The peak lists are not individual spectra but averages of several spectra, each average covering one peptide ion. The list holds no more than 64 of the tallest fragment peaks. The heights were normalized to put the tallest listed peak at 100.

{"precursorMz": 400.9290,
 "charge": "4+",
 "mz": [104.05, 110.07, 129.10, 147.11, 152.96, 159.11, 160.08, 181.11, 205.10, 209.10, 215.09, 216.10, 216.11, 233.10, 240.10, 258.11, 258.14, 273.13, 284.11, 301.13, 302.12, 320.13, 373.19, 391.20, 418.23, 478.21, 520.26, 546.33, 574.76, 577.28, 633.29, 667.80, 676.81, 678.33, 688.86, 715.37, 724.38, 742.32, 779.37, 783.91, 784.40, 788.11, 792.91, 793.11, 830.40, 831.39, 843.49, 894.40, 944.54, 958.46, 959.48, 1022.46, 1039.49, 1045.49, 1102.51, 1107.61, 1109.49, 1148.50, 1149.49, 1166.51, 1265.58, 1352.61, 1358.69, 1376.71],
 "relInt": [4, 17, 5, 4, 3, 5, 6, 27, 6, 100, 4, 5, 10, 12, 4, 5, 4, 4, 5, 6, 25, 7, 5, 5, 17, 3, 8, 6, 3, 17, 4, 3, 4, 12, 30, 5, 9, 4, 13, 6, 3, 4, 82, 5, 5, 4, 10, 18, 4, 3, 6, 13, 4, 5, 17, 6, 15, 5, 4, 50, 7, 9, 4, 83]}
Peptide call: M[Oxidation]TSVGSQDTTGPM[Oxidation]TR, 99%
Mods: oxidation on M1 and oxidation on M13; Formula: C61H105N19O27S2; Monoisotopic mass: 1599.6869 Da; Bonds covered: 10 of 14; Order not shown by the fragments: M1-T2, P12-R15
Peak labels: y(4) (520.26); y(5) +G (577.28); y(6) +T (678.33); y(7) +T (779.37); y(8) +D (894.40); y(9) +Q (1022.46); y(10) +S (1109.49); y(11) +G (1166.51); y(12) +V (1265.58); y(12)^2 (633.29); y(13) +S (1352.61); y(13)^2 (676.81); y(7)-64 (715.37); y(8)-64 (830.40); y(9)-64 (958.46); y(10)-64 (1045.49); y(11)-64 (1102.51); y(11)-18 (1148.50); y(11)-17 (1149.49); y(11)-18^2 (574.76); y(13)-18^2 (667.80); internal-GPM[Oxidation] (302.12); Imm-M (104.05); y(8)-64 13C (831.39)

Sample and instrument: Organism(s): Escherichia coli. Which fragmentation method? HCD.